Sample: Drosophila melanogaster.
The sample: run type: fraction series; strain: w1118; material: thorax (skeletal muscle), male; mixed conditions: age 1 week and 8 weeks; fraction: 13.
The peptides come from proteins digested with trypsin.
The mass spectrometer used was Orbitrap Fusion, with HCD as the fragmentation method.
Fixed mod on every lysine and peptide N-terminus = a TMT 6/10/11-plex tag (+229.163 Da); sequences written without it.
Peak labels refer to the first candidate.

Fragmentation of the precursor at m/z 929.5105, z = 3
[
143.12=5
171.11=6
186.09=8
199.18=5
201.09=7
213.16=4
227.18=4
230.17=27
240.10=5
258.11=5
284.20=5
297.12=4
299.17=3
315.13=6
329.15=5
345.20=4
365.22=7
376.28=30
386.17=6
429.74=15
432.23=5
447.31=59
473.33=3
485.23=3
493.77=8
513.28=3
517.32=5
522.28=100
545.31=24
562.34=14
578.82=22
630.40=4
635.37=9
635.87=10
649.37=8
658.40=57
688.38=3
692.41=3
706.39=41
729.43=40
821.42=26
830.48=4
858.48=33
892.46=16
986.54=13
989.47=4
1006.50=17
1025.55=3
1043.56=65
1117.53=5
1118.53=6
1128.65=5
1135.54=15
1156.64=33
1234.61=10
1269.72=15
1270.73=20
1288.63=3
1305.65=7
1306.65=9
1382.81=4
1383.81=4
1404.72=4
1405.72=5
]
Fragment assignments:
143.12 → internal-GL-CO
171.11 → internal-GL
186.09 → internal-QG
199.18 → internal-LI-CO
201.09 → internal-AE
213.16 → internal-IV
227.18 → internal-LI
230.17 → intact tag
240.10 → internal-EQ-H2O
258.11 → internal-EQ
284.20 → internal-GLL
297.12 → internal-EQG-H2O
299.17 → internal-QGL
315.13 → internal-EQG
329.15 → internal-AEQ
345.20 → b1
376.28 → y1
386.17 → internal-AEQG
432.23 → b2
447.31 → y2
517.32 → a3
545.31 → b3
562.34 → y3
630.40 → a4
649.37 → y4
658.40 → b4
688.38 → y5-H2O
706.39 → y5
729.43 → b5
821.42 → y6
830.48 → a6
858.48 → b6
892.46 → y7
986.54 → b7
989.47 → y8-NH3
1006.50 → y8
1025.55 → b8-H2O
1043.56 → b8
1117.53 → y9-H2O
1118.53 → y9-H2O 13C
1128.65 → a9
1135.54 → y9
1156.64 → b9
1234.61 → y10
1269.72 → b10
1270.73 → b10 13C
1288.63 → y11-NH3
1305.65 → y11
1306.65 → y11 13C
1382.81 → b11
1383.81 → b11 13C
1404.72 → y12
1405.72 → y12 13C
ID: DSLIAEQGLLIVAVENADGSDAK (99%)
Elemental formula: C115[13C]8H206N28[15N]2O42
Calculated monoisotopic mass: 2785.5115 Da
Matched intensity: 80%
Cleavages seen: 22 of 22
Protein match: LD07988p (Dmel\CG8578, Q9VXN3)
Organism: Drosophila melanogaster
Order not fixed by the main ion series: none